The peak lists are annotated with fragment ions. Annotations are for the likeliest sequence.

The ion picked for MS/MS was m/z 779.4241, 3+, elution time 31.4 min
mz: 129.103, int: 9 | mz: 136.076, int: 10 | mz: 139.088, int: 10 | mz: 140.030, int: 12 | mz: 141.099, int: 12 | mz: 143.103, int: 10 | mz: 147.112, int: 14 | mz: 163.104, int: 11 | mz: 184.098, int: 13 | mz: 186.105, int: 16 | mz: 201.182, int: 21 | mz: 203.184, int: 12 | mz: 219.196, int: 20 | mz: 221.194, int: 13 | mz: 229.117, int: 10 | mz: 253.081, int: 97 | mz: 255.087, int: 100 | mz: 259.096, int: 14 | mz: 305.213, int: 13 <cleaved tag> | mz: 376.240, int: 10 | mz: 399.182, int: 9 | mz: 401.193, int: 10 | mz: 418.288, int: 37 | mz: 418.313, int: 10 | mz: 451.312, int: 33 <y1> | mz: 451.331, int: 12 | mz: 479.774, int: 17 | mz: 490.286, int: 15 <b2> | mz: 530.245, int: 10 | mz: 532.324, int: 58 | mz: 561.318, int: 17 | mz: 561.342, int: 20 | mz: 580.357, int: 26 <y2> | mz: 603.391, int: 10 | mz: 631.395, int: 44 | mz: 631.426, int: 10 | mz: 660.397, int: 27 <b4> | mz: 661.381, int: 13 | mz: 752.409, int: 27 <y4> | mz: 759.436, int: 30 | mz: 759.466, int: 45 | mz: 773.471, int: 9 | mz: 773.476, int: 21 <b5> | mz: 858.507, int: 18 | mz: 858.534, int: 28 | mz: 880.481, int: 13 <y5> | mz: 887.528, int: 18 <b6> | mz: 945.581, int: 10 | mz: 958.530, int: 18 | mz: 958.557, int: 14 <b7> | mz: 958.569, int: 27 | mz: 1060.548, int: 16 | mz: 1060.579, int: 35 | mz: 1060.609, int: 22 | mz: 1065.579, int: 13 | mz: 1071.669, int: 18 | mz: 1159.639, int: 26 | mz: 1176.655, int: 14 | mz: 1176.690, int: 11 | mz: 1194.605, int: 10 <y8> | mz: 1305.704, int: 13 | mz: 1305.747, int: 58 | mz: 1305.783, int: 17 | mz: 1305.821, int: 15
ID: (itraq8)-ANAVLNALAEGQQGDEK(itraq8), very high
Modified residues: an iTRAQ 8-plex tag on the N-terminus and an iTRAQ 8-plex tag on K17
Share of listed intensity explained: 16%
Source protein: Probable 6-phosphogluconolactonase (Ahy_A08g037935, A0A445BSF3)
Location: 279-295
Organism: Arachis hypogaea
Observed mass: 2335.250 Da

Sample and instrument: Sampled organism(s): Arachis hypogaea. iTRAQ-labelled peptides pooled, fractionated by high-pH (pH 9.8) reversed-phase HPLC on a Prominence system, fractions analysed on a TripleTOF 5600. Conditions of this sample: run type: fraction series; material: shell; extract: high-pH reversed-phase peptide fraction; itraq channels: mixed treatment conditions. Enzymatic digestion was performed using trypsin. Mass spectrometer used: TripleTOF 5600.